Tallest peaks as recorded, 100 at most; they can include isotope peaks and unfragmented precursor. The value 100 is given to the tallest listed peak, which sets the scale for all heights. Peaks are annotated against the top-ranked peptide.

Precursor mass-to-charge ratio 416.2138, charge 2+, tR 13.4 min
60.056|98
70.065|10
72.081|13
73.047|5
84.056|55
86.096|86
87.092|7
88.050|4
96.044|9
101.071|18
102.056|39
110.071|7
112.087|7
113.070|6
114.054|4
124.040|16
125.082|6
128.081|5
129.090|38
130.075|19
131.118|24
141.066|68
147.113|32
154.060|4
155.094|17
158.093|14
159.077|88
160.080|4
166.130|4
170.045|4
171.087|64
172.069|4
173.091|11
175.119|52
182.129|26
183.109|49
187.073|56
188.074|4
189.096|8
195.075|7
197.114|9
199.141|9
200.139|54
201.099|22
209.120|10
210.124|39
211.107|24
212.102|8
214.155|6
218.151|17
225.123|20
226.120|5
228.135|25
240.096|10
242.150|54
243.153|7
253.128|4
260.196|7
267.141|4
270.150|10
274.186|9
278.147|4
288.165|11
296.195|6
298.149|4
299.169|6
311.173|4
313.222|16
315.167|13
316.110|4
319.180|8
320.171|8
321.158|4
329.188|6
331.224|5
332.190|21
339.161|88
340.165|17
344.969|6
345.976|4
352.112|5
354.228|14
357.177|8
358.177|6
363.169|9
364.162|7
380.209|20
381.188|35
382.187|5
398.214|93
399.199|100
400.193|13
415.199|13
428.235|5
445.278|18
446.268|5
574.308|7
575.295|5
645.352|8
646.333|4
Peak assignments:
imm. L/I: 86.10
imm. E: 102.06
y1: 147.11
a2: 159.08
a2 iso1: 160.08
b2: 187.07
b2 iso1: 188.07
y2-18: 200.14
y2: 218.15
b3-18: 240.10
y3-17: 315.17
y3: 332.19
y4: 445.28
y5: 574.31
y6: 645.35
Call: GEAELNAK - 0.99
Mods: none
Elemental formula: C34H58N10O14
Error: -0.4 ppm
Matched intensity: 23%
Bonds covered: 6 of 7
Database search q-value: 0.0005
Protein match: Pneumococcal surface protein A (pspA, A0A0H2UMZ8)
Position in protein: 254-261
Protein's organism: Streptococcus pneumoniae
Neutral mass: 830.413 Da
Residues the ladder does not order: G1-E2

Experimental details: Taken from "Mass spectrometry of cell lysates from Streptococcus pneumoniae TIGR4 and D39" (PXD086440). Species in the dataset: Streptococcus pneumoniae TIGR4 and Streptococcus pneumoniae D39. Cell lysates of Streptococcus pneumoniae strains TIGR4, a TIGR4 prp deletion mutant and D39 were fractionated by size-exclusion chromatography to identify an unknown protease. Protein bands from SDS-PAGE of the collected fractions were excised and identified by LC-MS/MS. Recorded for this sample: strain: TIGR4; genotype: wild type; material: cell lysate; extract: size-exclusion fractions 4-5, >10 kDa, SDS-PAGE band. The sample was digested using trypsin. The instrument was Q Exactive HF.